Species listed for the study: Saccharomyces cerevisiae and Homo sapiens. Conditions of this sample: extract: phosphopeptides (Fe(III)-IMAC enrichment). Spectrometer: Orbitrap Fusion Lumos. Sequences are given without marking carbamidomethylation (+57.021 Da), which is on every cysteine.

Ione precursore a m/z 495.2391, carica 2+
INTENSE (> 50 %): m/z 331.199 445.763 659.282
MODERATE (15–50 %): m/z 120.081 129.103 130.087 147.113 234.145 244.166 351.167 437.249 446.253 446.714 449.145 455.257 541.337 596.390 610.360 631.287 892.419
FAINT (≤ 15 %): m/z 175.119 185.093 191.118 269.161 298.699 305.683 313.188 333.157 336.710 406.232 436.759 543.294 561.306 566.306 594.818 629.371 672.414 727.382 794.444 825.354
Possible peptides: none found
Observed mass: 988.464 Da